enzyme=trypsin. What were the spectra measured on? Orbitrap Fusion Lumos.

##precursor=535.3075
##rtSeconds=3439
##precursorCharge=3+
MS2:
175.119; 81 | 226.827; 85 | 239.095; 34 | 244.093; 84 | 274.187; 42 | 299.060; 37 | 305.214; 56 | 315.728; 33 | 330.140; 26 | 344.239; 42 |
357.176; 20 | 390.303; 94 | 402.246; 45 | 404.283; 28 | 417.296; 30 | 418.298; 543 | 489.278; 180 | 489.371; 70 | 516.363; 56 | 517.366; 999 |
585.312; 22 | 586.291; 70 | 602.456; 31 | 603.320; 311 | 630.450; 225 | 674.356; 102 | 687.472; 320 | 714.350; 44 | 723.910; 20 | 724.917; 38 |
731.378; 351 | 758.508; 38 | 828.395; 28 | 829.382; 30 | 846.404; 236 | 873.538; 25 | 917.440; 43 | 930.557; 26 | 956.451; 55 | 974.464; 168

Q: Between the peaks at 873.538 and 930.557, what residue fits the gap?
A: The interval measures 57.019 and matches glycine (G), residue mass 57.021.

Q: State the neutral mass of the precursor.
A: Take the m/z, subtract 1.00728, multiply what remains by 3, and you get 1602.901 Da.

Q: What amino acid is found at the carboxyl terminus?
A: It is arginine (R).

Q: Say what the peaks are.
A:
- b2, 517.366
- b1, 418.298
- y7, 731.378
- b4, 687.472
- y5, 603.320
- y8, 846.404
- b3, 630.450
- y4, 489.278
- y10, 974.464
- y6, 674.356
- a1, 390.303
- internal-GAD, 244.093
- y1, 175.119
- y5-NH3, 586.291
- a2, 489.371
- cleaved tag, 305.214
- y10-H2O, 956.451
- y3, 402.246
- y7-NH3, 714.350
- y9, 917.440
- y2, 274.187
- b5, 758.508
- a3, 602.456
- y8-NH3, 829.382
- y8-H2O, 828.395
- b7, 930.557
- internal-NSQ, 330.140
- b6, 873.538
- y5-H2O, 585.312
- internal-IGAD, 357.176

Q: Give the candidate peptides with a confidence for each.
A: (+304.21)-LVIGADGANSQVR (99%)

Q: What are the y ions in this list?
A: y1, y2, y3, y4, y5, y6, y7, y8, y9 and y10.